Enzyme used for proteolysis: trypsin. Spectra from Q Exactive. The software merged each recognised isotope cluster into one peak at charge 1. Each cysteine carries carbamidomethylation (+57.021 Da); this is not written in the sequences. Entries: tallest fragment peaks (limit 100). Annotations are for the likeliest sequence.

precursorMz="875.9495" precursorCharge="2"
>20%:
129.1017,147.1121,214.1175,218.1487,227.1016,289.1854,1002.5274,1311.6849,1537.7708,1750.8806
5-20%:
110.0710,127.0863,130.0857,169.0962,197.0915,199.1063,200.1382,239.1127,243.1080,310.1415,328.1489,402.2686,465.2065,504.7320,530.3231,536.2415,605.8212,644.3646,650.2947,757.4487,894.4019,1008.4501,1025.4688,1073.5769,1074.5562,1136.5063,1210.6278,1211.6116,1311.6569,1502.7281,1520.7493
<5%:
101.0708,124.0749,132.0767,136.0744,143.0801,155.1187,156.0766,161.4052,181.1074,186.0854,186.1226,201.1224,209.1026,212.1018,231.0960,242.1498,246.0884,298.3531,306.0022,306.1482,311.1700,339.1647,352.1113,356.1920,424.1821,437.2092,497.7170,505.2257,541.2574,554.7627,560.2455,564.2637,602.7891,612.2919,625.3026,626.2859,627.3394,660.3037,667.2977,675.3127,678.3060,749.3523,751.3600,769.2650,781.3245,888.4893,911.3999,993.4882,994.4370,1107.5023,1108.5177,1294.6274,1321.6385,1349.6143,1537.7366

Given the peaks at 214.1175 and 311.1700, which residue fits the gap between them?
The residue matching the gap of 97.0525 is proline (P), residue mass 97.0528.

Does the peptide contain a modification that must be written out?
The answer is no.

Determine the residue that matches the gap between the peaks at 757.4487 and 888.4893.
Gap: 131.0406 | Match: methionine (M) | Residue mass: 131.0405

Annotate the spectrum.
147.11	y1+ +K
218.15	y2+ +A
289.19	y3+ +A
402.27	y4+ +L
530.32	y5+ +Q
644.36	y6+ +N
757.45	y7+ +L
888.49	y8+ +M
1002.53	y9+ +N
1073.58	y10+ +A
1210.63	y11+ +H
605.82	y11++
1311.68	y12+ +T
1537.77	y14+ +PE
214.12	b2+ +VN
311.17	b3+ +P
541.26	b5+ +ET
749.35	b7+ +HA
994.44	b9+ +NM
497.72	b9++
1349.61	b12+ +LNQ
675.31	b12++
129.10	y1-H2O+
130.09	y1-NH3+
200.14	y2-H2O+
201.12	y2-NH3+
627.34	y6-NH3+
1520.75	y14-NH3+
197.09	b2-NH3+
660.30	b6-H2O+
186.12	a2+
1750.88	precursor+
143.08	internal AA
181.11	internal HA-CO
186.09	internal AN
199.11	internal PE-CO
209.10	internal HA
212.10	internal NP
227.10	internal PE
231.10	internal ET
239.11	internal TH
242.15	internal QL
243.11	internal NQ
246.09	internal NM
328.15	internal PET
356.19	internal LNQ
465.21	internal PETH
536.24	internal PETHA
101.07	imm. Q
110.07	imm. H

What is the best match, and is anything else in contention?
VNPETHANMLNQLAAK
Probability: 99%
Not ruled out: n/a